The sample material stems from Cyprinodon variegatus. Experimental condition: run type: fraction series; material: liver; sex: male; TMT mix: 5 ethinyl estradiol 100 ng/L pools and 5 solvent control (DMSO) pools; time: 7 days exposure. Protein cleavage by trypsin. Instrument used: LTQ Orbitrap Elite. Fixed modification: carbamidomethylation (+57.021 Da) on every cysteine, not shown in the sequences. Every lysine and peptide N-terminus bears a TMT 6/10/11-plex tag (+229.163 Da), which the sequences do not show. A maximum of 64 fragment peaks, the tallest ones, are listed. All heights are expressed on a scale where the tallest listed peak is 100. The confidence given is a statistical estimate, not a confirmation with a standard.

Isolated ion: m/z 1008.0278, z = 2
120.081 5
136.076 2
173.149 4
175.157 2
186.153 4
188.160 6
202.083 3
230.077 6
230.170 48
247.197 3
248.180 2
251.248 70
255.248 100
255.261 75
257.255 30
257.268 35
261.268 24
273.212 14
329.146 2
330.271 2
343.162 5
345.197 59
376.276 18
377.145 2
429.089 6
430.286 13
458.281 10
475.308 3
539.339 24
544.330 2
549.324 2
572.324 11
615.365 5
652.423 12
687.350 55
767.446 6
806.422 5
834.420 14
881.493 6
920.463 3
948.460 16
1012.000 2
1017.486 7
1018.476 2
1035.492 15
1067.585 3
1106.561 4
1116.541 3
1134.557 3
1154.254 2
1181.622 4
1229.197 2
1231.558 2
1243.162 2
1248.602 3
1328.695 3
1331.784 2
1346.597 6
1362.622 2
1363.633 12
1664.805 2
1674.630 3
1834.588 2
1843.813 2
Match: DINDFNSVNDIYK
P(correct): 0.99
Close rivals: nothing close
Modified residues: only the fixed ones
Formula: C84[13C]8H141N19[15N]2O29
Explained intensity: 47%
Backbone bonds with an ion: 12 of 12
Source protein: 2-iminobutanoate/2-iminopropanoate deaminase (A0A3Q2DJZ4)
Species: Cyprinodon variegatus
Residues the ladder does not order: none
Fragment matches: y1 +K (376.276) | y2 +Y (539.339) | y3 +I (652.423) | y4 +D (767.446) | y5 +N (881.493) | y7 +SV (1067.585) | y9 +FN (1328.695) | b1 +D (345.197) | b2 +I (458.281) | b3 +N (572.324) | b4 +D (687.350) | b5 +F (834.420) | b6 +N (948.460) | b7 +S (1035.492) | b8 +V (1134.557) | b9 +N (1248.602) | b10 +D (1363.633) | b7-H2O (1017.486) | b7-NH3 (1018.476) | b8-H2O (1116.541) | b10-NH3 (1346.597) | a2 (430.286) | a3 (544.330) | a5 (806.422) | a6 (920.463) | a8 (1106.561) | VND internal (329.146) | IND internal (343.162) | NDF internal (377.145) | imm(F) (120.081) | imm(Y) (136.076) | whole tag (230.170)